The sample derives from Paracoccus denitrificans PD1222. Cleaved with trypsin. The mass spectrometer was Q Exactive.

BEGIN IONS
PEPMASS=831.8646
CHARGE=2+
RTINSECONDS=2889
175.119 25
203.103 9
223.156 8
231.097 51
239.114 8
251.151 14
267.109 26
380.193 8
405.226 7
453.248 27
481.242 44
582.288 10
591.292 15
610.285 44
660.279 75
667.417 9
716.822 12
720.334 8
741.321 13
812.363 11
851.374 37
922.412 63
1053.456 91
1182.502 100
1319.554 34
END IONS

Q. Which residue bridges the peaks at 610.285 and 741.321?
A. The gap equals 131.036 and corresponds to methionine (M), which has a residue mass of 131.040.

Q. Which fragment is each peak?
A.
175.119 y1
405.226 y3
591.292 y5
720.334 y6
851.374 y7
922.412 y8
1053.456 y9
1182.502 y10
1319.554 y11
660.279 y11++
716.822 y12++
231.097 b2
481.242 b4
610.285 b5
741.321 b6
812.363 b7
203.103 a2
453.248 a4
582.288 a5
223.156 int. IH-CO
239.114 int. HE-CO
251.151 int. IH
267.109 int. HE
380.193 int. EIH

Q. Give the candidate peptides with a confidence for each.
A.
1) TEIHEMAMEGEVMR (99%)

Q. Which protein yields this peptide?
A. YncI copper-binding domain-containing protein (Pden_4444, A1BAG4), residues 241 to 254.

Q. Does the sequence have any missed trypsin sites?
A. It has none.

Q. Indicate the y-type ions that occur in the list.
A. y1, y3, y5, y6, y7, y8, y9, y10, y11 and y12.